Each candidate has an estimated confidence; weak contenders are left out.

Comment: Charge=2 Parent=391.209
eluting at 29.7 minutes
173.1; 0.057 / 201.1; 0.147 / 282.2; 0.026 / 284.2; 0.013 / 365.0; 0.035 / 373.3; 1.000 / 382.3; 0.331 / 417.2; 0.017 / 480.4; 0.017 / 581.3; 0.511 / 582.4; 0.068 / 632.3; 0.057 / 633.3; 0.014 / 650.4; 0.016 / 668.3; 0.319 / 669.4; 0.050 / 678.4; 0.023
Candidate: ISTDFAK
ID confidence: 99%
Mods: none | Intensity explained: 58% | Protein's organism: Clostridioides difficile | Order taken from the database: T3-D4, F5-K7
Explained peaks: 581.3 [y5+], 668.3 [y6+], 201.1 [b2+], 417.2 [b4+], 282.2 [y5-H2O++], 650.4 [y6-H2O+], 284.2 [b3-H2O+], 173.1 [a2+], 382.3 [precursor-H2O++], 582.4 [y5+ 13C], 669.4 [y6+ 13C]

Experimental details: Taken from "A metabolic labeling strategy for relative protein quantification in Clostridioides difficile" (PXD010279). Source organism: Clostridioides difficile 630. Recorded for this sample: strain: 630Δerm; material: cells; extract: cytosolic protein fraction; medium: brain heart infusion (BHI) complex medium; time: late exponential phase; internal standard: 15N-labelled cells grown on 15N-CDCM. The digestion used trypsin. MS2 spectra: CID, acquired on LTQ Orbitrap Velos. Fragment masses are of low resolution, good to about 0.5 m/z.